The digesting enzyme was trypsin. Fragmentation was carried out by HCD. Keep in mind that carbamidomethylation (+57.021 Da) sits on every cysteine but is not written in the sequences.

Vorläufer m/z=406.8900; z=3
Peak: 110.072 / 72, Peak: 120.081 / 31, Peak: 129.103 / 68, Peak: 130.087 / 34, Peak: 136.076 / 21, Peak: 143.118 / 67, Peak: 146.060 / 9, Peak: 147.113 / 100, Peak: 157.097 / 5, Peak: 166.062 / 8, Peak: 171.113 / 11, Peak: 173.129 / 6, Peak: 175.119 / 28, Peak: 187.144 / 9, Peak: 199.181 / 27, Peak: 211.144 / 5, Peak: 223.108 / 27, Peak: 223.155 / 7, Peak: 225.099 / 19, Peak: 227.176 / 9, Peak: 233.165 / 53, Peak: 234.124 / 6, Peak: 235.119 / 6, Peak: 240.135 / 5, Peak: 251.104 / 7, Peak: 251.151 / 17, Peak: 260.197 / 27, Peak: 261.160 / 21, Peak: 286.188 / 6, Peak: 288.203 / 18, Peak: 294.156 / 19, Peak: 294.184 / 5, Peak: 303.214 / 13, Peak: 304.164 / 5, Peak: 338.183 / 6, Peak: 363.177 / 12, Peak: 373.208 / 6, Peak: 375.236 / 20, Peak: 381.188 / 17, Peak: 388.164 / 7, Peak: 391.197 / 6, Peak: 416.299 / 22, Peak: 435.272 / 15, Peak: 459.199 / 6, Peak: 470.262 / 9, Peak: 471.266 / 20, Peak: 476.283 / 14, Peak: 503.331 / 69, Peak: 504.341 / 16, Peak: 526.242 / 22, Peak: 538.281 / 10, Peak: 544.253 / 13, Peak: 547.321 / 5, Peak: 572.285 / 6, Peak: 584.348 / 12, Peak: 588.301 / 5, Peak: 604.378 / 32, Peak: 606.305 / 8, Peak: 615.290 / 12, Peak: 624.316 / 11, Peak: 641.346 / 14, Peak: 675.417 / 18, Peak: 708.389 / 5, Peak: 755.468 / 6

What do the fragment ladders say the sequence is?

Precursor (3+) at m/z 406.8900: neutral mass 1217.648 Da.

y series from the C-terminal end, starting value H2O + H+ (19.018):
y1 147.113: +128.095 = K
y2 303.214: +156.101 = R
y3 416.299: +113.085 = L/I
y4 503.331: +87.032 = S
y5 604.378: +101.047 = T
y6 675.417: +71.039 = A
From the last y ion to the whole peptide (MH+): 543.24 = a gap, left open

In the b series, reading runs from the N-terminus and begins at a proton (1.007):
b ion 157.097: +156.090 = a gap that may be R, or G + V (this step gives no order)
b ion 294.156: +137.059 = H
b ion 381.188: +87.032 = S
b ion 544.253: +163.065 = Y
b ion 615.290: +71.037 = A

These steps get as far as [156.090]HSYATSLRK, leaving the gaps open. Each L may be isoleucine.

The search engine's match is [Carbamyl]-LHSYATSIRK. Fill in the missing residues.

- [Carbamyl]-L: calculated 156.090, observed 156.090
The whole peptide comes to 1217.652 Da, against 1217.648 measured.

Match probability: 0.90
Ion assignments:
110.072	H immonium
129.103	a1
130.087	y1-NH3
136.076	Y immonium
147.113	y1
157.097	b1
223.108	internal SY-CO
225.099	internal HS
251.104	internal SY
286.188	y2-NH3
294.156	b2
294.184	y5-NH3++
303.214	y2
363.177	b3-H2O
373.208	internal ATSI
381.188	b3
388.164	internal HSY
416.299	y3
459.199	internal HSYA
503.331	y4
526.242	b4-H2O
544.253	b4
604.378	y5
615.290	b5
675.417	y6